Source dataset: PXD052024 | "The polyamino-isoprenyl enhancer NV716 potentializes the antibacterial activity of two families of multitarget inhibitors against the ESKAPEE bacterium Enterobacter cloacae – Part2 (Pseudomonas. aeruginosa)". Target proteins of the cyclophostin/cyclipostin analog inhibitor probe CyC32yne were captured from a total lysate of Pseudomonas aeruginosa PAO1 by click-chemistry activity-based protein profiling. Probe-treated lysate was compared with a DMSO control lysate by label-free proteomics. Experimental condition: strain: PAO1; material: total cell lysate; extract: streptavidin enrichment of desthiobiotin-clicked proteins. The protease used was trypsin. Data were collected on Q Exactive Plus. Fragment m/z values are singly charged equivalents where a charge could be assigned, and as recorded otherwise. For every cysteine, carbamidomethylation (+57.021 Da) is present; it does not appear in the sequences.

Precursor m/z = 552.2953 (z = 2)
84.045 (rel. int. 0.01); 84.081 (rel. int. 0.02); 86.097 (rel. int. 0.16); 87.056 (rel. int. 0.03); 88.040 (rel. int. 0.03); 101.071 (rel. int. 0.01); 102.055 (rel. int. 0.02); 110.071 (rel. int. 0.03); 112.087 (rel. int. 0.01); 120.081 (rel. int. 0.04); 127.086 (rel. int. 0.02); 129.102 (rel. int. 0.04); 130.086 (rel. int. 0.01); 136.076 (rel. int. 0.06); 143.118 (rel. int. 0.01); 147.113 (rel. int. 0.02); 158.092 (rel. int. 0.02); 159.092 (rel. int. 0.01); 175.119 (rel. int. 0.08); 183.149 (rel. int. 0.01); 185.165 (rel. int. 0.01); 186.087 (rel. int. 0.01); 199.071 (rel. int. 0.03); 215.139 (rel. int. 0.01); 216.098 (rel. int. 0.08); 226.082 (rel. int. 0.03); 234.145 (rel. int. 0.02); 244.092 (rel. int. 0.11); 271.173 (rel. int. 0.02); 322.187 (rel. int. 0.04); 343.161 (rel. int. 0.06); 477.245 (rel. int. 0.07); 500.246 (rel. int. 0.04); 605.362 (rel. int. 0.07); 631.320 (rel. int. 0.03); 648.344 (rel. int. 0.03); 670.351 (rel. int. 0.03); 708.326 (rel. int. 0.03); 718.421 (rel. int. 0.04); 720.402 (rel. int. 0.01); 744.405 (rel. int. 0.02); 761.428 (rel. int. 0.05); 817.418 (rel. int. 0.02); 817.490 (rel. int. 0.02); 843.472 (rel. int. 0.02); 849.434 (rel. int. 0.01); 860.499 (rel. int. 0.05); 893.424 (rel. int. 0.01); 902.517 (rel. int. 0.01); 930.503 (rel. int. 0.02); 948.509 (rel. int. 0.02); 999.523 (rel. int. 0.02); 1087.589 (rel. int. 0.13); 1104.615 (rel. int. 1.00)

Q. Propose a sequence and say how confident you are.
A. NEVIK[+43.0058]GWSK
Estimated probability: 90%

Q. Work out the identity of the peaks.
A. 86.097 is L/I immonium | 244.092 is b2 | 216.098 is a2 | 477.245 is y4 | 343.161 is b3 | 860.499 is y7 | 761.428 is y6 | 129.102 is y1-H2O | 648.344 is y5 | 226.082 is b2-H2O | 631.320 is y5-NH3 | 87.056 is a1 | 84.081 is K-NH3 immonium | 234.145 is y2 | 147.113 is y1 | 102.055 is E immonium | 843.472 is y7-NH3 | 744.405 is y6-NH3 | 84.045 is E-H2O immonium | 130.086 is y1-NH3 | 159.092 is W immonium

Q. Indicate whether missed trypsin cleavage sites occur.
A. No missed cleavages.

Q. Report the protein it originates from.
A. Citrate synthase (prpC, A0A077JPT6), residues 271 to 279 (other genes whose proteins hold it: 1).

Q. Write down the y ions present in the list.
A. y1, y2, y4, y5, y6 and y7.